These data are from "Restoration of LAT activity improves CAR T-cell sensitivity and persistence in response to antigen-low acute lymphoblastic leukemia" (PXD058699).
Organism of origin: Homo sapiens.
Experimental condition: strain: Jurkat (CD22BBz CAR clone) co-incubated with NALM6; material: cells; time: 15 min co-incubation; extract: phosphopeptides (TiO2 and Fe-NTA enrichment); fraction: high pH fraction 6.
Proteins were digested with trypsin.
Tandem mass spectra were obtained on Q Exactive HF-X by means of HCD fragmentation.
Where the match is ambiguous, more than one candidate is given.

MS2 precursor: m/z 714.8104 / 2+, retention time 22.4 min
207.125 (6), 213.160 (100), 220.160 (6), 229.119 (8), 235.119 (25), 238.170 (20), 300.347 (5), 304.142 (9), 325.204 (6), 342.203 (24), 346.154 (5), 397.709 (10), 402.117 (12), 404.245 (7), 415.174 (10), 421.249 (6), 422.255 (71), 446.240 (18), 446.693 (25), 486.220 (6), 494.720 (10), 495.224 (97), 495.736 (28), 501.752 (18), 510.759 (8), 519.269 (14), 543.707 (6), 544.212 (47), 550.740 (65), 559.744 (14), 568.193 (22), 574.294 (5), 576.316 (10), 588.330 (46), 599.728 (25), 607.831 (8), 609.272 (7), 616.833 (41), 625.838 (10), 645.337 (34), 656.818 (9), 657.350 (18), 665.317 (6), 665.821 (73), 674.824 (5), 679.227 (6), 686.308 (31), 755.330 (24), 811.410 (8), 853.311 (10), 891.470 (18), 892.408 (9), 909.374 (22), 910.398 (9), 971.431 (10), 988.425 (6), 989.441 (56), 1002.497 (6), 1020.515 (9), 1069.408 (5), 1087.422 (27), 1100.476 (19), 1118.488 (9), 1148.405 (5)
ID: LVEPHS(ph)PS(ph)PSSK(+4) [confident]
Modifications: phosphorylation on S6, phosphorylation on S8 and a SILAC label on K12
Elemental formula: C55H87[2H]4N15O25P2
Calculated monoisotopic mass: 1427.6037 Da
Precursor mass error: +1.8 ppm
Explained intensity: 64%
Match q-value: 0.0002
Taxon: Homo sapiens
Measured neutral mass: 1427.606 Da
Order taken from the database: L1-V2, P4-H5, P7-S8, S11-K12
Annotated peaks:
m/z 238.170: y2 +SK(+4)
m/z 325.204: y3 +S
m/z 422.255: y4 +P
m/z 686.308: y6 +PS(ph)
m/z 853.311: y7 +S(ph)
m/z 1087.422: y9 +PH
m/z 544.212: y9++
m/z 213.160: b2 +LV
m/z 342.203: b3 +E
m/z 576.316: b5 +PH
m/z 220.160: y2-H2O
m/z 404.245: y4-H2O
m/z 588.330: y6-H3PO4
m/z 755.330: y7-H3PO4
m/z 446.693: y8-H3PO4++
m/z 989.441: y9-H3PO4
m/z 1069.408: y9-H2O
m/z 495.224: y9-H3PO4++
m/z 1118.488: y10-H3PO4
m/z 559.744: y10-H3PO4++
m/z 599.728: y10-H2O++
m/z 421.249: b4-H2O
m/z 645.337: b6-H3PO4
m/z 543.707: b9-H2O++
m/z 665.821: precursor-H3PO4++
m/z 207.125: internal PH-CO
m/z 229.119: internal VE
m/z 235.119: internal PH
m/z 402.117: internal PHS(ph)